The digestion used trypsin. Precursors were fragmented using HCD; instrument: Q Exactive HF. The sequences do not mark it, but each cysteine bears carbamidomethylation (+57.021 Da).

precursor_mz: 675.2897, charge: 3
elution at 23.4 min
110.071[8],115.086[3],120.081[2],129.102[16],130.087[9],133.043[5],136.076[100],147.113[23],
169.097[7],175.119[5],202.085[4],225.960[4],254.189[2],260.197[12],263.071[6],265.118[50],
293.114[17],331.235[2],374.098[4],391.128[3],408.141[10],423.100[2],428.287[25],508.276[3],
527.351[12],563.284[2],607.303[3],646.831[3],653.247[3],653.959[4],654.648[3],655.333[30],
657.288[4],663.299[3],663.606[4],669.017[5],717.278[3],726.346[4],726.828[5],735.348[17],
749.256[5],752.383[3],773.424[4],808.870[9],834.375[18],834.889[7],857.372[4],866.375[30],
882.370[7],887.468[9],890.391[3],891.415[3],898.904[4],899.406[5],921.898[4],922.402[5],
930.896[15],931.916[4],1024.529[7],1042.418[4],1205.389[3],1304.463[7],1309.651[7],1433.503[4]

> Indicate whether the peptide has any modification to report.
Modified: yes (oxidation on M4).

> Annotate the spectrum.
147.113 -> y1; 260.197 -> y2; 331.235 -> y3; 428.287 -> y4; 527.351 -> y5; 773.424 -> y7; 887.468 -> y8; 1024.529 -> y9; 563.284 -> y10(2+); 1309.651 -> y12; 655.333 -> y12(2+); 735.348 -> y13(2+); 808.870 -> y14(2+); 866.375 -> y15(2+); 930.896 -> y16(2+); 293.114 -> b2; 408.141 -> b3; 749.256 -> b12(2+); 129.102 -> y1-H2O; 130.087 -> y1-NH3; 726.346 -> y13-H2O(2+); 726.828 -> y13-NH3(2+); 834.375 -> y15-CH4SO(2+); 857.372 -> y15-H2O(2+); 898.904 -> y16-CH4SO(2+); 921.898 -> y16-H2O(2+); 1433.503 -> b12-CH4SO; 265.118 -> a2; 653.959 -> precursor-CH4SO(3+); 169.097 -> PA internal; 263.071 -> DM[+15.9949] internal; 423.100 -> DM[+15.9949]C internal; 110.071 -> Imm-H; 133.043 -> Imm-C(cam); 136.076 -> Imm-Y; 899.406 -> y16-CH4SO(2+) isotope; 922.402 -> y16-H2O(2+) isotope

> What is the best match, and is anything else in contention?
YEDM[+15.9949]CPSTHNMDVPAIK
Confidence in the match: high